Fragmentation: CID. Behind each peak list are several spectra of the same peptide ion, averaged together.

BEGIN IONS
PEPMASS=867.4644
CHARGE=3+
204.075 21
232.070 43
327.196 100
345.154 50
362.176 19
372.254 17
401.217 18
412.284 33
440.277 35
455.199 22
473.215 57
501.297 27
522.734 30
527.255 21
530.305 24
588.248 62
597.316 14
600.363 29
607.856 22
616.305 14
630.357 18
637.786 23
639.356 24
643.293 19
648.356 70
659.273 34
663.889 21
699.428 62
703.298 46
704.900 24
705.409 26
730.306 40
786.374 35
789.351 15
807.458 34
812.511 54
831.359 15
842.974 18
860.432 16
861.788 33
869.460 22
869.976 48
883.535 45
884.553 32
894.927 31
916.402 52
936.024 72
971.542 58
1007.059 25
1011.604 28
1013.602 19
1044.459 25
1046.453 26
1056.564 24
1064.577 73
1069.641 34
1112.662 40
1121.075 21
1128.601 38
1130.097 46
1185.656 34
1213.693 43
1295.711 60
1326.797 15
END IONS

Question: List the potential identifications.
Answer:
* C(cam)ALQN(deam)AASVAGMVLTTQAIVVEKPK (high, 98%)

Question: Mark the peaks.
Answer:
372.254	y3+
501.297	y4+
600.363	y5+
699.428	y6+
812.511	y7+
1011.604	y9+
1112.662	y10+
1213.693	y11+
663.889	y12++
807.458	y15++
842.974	y16++
936.024	y18++
971.542	y19++
1007.059	y20++
1064.577	y21++
1128.601	y22++
232.070	b2+
345.154	b3+
473.215	b4+
659.273	b6+
730.306	b7+
916.402	b9+
1044.459	b11+
455.199	b4-H2O+
204.075	a2+
401.217	internal GMVL

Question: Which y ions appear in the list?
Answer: y3, y4, y5, y6, y7, y9, y10, y11, y12, y15, y16, y18, y19, y20, y21 and y22.

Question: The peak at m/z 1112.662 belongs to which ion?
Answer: At m/z 1112.662: y10+, corresponding to the last 10 residues (TQAIVVEKPK), charge 1+.

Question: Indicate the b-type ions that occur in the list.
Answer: b2, b3, b4, b6, b7, b9 and b11.